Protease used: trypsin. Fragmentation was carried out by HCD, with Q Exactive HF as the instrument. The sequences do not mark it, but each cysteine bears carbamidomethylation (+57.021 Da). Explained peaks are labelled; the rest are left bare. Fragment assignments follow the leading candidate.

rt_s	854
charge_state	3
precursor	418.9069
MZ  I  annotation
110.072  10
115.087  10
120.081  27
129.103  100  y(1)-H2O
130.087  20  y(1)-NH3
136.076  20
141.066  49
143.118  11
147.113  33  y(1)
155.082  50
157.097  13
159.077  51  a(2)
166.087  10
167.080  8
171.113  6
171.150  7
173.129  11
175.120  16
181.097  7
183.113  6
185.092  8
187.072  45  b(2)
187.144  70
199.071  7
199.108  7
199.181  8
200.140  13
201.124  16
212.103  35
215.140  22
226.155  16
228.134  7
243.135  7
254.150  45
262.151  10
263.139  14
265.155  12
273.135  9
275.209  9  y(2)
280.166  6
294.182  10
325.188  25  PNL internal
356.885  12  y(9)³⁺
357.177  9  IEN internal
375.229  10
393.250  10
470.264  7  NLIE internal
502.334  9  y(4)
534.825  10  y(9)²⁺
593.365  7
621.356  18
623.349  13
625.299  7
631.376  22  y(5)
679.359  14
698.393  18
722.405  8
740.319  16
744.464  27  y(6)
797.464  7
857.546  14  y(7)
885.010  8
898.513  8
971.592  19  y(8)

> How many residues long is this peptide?
11 residues in total.

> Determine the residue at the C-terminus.
K (lysine).

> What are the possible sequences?
- ADPNLIENLKK (near certain)